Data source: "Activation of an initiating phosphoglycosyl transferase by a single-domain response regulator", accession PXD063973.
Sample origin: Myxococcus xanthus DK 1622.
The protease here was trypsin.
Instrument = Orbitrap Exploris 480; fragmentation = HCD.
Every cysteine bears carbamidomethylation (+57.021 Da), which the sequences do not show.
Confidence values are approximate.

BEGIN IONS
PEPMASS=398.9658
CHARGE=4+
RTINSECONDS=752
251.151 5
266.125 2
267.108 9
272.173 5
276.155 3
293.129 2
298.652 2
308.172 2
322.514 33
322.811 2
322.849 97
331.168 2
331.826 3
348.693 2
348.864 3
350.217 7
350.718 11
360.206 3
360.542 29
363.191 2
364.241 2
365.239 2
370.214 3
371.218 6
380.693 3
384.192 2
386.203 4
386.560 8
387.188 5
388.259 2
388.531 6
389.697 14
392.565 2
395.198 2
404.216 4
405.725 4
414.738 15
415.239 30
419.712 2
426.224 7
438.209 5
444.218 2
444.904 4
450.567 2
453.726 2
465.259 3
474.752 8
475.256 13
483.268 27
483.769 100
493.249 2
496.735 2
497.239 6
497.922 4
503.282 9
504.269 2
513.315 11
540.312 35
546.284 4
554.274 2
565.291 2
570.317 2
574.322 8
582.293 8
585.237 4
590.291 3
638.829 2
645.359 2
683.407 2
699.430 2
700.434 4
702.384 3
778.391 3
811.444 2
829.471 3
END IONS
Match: KHQAPTDIGAAVQEK, probability 0.90
Modified residues: none
Monoisotopic mass: 1591.8318 Da
Precursor mass error: +1.4 ppm
Matched intensity: 11%
Backbone bonds with an ion: 8 of 14
Species: Myxococcus xanthus
Annotation: 276.155 -> y2; 404.216 -> y3; 503.282 -> y4; 574.322 -> y5; 645.359 -> y6; 702.384 -> y7; 465.259 -> b4; 778.391 -> b7; 389.697 -> b7²⁺; 474.752 -> b9²⁺; 386.203 -> y3-H2O; 387.188 -> y3-NH3; 380.693 -> b7-H2O²⁺